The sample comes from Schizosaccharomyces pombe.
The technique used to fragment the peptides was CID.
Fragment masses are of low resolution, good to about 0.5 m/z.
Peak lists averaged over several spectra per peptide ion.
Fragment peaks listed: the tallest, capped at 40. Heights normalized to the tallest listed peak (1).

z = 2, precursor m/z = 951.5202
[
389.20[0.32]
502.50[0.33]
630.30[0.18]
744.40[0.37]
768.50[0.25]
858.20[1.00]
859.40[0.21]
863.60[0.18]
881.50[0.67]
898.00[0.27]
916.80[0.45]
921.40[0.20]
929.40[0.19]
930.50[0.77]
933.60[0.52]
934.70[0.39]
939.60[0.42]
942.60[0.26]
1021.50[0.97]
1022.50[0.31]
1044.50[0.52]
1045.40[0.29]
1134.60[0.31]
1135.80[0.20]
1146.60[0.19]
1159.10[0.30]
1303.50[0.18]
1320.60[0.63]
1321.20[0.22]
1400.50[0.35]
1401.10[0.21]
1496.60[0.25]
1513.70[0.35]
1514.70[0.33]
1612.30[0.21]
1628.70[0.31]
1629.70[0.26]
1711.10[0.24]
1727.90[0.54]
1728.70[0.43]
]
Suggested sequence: LLELLGELYNNQLDVR (0.99)
Intensity explained: 63%; Source protein: Pre-mRNA-processing ATP-dependent RNA helicase prp11 (prp11, Q9P7C7); Residues the ladder does not order: L1-L5, G6-E7
Assigned peaks:
389.20 → y3
502.50 → y4
630.30 → y5
744.40 → y6
768.50 → b7
858.20 → y7
863.60 → b8-H2O
881.50 → b8
942.60 → parent-H2O++
1021.50 → y8
1022.50 → y8 M+1
1044.50 → b9
1045.40 → b9 M+1
1134.60 → y9
1303.50 → y11-NH3
1320.60 → y11
1400.50 → b12
1496.60 → b13-NH3
1513.70 → b13
1514.70 → b13 M+1
1628.70 → b14
1629.70 → b14 M+1
1727.90 → b15